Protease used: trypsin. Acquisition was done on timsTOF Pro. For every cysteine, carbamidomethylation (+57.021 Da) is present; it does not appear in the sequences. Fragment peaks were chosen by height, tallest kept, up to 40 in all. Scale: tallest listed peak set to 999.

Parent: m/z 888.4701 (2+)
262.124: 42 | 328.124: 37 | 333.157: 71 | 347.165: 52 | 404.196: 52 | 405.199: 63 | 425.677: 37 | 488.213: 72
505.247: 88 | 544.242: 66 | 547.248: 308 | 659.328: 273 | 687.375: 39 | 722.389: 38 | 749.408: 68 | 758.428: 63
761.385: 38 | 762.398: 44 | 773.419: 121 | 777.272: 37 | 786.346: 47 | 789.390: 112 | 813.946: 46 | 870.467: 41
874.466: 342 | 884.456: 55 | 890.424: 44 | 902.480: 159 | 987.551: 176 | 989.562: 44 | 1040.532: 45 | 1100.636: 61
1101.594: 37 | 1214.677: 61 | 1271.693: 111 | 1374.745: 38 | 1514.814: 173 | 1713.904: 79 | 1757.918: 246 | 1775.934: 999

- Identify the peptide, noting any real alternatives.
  {"FNAATGNLLTLLAEN[Deamidated]GR": "95%"}

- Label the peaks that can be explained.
  b(2) (262.124); b(3) (333.157); y(3) (347.165); b(4) (404.196); b(5)-NH3 (488.213); b(5) (505.247); y(5) (547.248); y(14) 2+ (722.389); y(15)-NH3 2+ (749.408); y(7) (773.419); b(8) (789.390); y(8) (874.466); b(9)-H2O (884.456); b(9) (902.480); y(9) (987.551); y(10) (1100.636); y(11) (1214.677); y(12) (1271.693); y(15) (1514.814); prec (1775.934)

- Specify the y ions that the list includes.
  y3, y5, y7, y8, y9, y10, y11, y12, y14 and y15.